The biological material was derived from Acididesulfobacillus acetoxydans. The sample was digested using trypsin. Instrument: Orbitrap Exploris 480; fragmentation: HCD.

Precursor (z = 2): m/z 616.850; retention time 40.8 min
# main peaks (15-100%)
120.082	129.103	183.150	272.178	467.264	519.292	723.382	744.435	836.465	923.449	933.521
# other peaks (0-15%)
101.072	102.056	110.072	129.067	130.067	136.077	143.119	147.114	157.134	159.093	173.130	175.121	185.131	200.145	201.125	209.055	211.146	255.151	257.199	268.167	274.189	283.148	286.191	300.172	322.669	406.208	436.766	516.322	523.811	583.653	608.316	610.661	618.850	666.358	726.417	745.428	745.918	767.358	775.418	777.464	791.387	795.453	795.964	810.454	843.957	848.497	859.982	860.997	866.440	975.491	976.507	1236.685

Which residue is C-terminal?
Arginine, written R.

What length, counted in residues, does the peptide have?
Residue count: 11.

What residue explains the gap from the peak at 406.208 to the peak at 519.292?
That is a gap of 113.084, so it matches leucine or isoleucine (L/I) (residue mass 113.084).

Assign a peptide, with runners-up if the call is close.
WLPLGFLSSGR
Match confidence: high, 99%

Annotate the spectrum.
y1 175.121 | y4 406.208 | y5 519.292 | y6 666.358 | y7 723.382 | y8 836.465 | y9 933.521 | y9 2+ 467.264 | y10 2+ 523.811 | b2 300.172 | a2 272.178 | int. LS-CO 173.130 | int. LP-CO 183.150 | int. LS 201.125 | int. LP 211.146 | int. PLG 268.167 | imm. F 120.082 | imm. W 159.093